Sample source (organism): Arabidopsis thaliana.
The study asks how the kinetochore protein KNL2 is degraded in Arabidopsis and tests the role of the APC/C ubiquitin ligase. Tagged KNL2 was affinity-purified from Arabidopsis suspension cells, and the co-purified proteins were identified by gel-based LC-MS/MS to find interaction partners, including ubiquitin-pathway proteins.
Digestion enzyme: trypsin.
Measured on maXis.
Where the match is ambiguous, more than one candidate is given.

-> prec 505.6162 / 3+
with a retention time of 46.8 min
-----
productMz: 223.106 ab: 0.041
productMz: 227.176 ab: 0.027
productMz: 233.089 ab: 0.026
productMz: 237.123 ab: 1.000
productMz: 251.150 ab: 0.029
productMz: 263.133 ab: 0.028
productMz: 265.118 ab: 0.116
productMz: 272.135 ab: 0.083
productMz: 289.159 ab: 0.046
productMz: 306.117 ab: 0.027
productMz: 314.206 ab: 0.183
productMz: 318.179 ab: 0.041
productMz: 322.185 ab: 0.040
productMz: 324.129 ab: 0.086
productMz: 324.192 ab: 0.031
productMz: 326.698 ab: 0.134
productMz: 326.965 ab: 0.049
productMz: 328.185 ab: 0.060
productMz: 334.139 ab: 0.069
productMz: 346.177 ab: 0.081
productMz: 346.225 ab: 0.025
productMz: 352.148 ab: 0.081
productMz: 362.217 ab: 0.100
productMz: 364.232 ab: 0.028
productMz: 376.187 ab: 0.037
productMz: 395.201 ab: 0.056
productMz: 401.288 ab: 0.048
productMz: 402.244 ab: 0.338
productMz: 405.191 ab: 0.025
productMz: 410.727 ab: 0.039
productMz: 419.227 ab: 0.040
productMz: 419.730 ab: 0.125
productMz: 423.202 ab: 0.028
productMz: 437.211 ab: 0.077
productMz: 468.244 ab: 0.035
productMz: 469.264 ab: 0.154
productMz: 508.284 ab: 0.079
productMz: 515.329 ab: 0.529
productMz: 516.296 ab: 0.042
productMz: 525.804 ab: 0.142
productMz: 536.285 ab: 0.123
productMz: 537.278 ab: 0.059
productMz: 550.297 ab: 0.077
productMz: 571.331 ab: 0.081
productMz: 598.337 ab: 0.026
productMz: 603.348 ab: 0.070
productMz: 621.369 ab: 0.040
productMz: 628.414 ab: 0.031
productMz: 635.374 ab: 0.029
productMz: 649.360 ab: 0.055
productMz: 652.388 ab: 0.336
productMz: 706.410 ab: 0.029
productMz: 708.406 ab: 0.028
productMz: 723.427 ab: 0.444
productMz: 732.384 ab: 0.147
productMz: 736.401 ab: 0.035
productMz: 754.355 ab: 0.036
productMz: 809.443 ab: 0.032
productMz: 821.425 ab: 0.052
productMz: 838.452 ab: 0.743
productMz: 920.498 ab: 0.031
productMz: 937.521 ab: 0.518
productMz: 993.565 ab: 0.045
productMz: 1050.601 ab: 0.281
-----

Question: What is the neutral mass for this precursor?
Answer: Evaluating 3 × (m/z − 1.00728) gives 1513.827 Da.

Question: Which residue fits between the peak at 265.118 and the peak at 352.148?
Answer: The step is 87.030; serine (S) has residue mass 87.032 and matches it.

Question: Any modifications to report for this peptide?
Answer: No, none.

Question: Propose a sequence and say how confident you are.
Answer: TYSLLVDAHLINR
Certainty: high

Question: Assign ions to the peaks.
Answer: {"237.123": "a2", "838.452": "y7", "515.329": "y4", "937.521": "y8", "723.427": "y6", "402.244": "y3", "652.388": "y5", "1050.601": "y9", "314.206": "SLL internal", "469.264": "y8^2+", "525.804": "y9^2+", "326.698": "y5^2+", "419.730": "y7^2+", "265.118": "b2", "362.217": "y6^2+", "324.129": "DAH internal", "272.135": "y2-NH3", "352.148": "b3", "437.211": "DAHL internal", "334.139": "b3-H2O", "328.185": "LVD internal", "821.425": "y7-NH3", "289.159": "y2", "322.185": "AHL internal", "410.727": "y7-H2O^2+", "920.498": "y8-NH3", "251.150": "HL internal", "364.232": "HLI internal", "227.176": "LL internal"}

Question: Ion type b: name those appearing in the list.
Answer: b2 and b3.

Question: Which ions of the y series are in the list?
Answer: y2, y3, y4, y5, y6, y7, y8 and y9.

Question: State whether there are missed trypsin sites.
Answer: No, none.

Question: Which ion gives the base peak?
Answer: m/z 237.123 is a2: the first 2 residues (TY), charge 1+, minus CO.